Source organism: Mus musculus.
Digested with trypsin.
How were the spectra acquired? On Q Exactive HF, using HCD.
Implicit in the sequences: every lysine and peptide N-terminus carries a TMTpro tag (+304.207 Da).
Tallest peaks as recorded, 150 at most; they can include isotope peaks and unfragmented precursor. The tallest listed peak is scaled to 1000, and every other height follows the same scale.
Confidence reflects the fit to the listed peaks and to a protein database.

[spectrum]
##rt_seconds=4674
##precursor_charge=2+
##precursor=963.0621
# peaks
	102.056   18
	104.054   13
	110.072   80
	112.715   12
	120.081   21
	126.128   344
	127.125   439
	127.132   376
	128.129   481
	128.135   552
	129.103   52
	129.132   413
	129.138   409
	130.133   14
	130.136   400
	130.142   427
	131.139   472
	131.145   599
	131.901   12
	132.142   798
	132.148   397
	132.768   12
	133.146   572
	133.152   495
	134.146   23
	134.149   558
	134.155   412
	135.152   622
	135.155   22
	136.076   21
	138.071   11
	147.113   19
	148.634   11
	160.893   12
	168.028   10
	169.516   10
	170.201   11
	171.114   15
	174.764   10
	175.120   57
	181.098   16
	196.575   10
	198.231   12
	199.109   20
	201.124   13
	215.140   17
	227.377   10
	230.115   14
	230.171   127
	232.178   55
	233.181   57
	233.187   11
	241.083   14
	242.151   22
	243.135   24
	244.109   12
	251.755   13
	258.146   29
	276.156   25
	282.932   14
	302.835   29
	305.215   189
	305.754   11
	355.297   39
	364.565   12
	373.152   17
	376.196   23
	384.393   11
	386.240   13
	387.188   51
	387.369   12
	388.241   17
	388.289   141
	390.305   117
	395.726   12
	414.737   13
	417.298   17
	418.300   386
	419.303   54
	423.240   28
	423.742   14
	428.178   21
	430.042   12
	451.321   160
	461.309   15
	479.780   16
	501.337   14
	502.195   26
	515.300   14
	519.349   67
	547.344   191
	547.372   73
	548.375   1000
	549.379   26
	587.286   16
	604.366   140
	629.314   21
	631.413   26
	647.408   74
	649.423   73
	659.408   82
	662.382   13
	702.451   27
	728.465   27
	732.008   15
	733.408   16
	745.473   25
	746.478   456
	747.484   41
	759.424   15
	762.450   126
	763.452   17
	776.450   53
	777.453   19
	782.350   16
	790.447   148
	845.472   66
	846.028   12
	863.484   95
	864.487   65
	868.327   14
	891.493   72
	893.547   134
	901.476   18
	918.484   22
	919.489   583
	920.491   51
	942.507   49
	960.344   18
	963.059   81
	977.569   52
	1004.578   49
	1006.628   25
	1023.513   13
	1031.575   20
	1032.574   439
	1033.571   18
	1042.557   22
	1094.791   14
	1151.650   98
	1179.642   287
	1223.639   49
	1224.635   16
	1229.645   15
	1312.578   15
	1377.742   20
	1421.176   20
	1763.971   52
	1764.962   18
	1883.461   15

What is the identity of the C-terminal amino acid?
The residue is lysine (K).

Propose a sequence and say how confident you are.
LEGWELFPTPK
Estimated confidence: 99%

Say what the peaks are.
548.375 y2+, 132.142 reporter ion, 135.152 reporter ion, 131.145 reporter ion, 919.489 b5+, 133.146 reporter ion, 134.149 reporter ion, 128.135 reporter ion, 133.152 reporter ion, 128.129 reporter ion, 131.139 reporter ion, 746.478 y4+, 1032.574 b6+, 127.125 reporter ion, 130.142 reporter ion, 129.132 reporter ion, 134.155 reporter ion, 129.138 reporter ion, 130.136 reporter ion, 132.148 reporter ion, 418.300 b1+, 127.132 reporter ion, 126.128 reporter ion, 1179.642 b7+, 547.344 b2+, 305.215 tag ion, 451.321 y1+, 790.447 b4+, 604.366 b3+, 893.547 y5+, 762.450 a4+, 390.305 a1+, 1151.650 a7+, 963.059 precursor++, 649.423 y3+, 891.493 a5+, 519.349 a2+, 419.303 b1+ 13C, 920.491 b5+ 13C, 1004.578 a6+, 747.484 y4+ 13C, 728.465 y4-H2O+, 502.195 int. EGWE, 631.413 y3-H2O+, 549.379 y2+ 13C, 1006.628 y6+, 243.135 int. EL, 134.146 reporter ion, 135.155 reporter ion, 120.081 F immonium, 1377.742 b9+, 199.109 int. PT, 901.476 b5-H2O+, 1033.571 b6+ 13C, 102.056 E immonium, 373.152 int. EGW, 215.140 int. EL-CO, 763.452 a4+ 13C, 181.098 int. PT-H2O, 171.114 int. PT-CO, 130.133 reporter ion, 244.109 int. GW

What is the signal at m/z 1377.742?
Ion: b9+. m/z: 1377.742. Corresponds to the first 9 residues (LEGWELFPT), charge 1+.

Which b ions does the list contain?
b1, b2, b3, b4, b5, b6, b7 and b9.

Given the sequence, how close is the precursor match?
Error +7.3 ppm vs. calculated m/z 963.0550.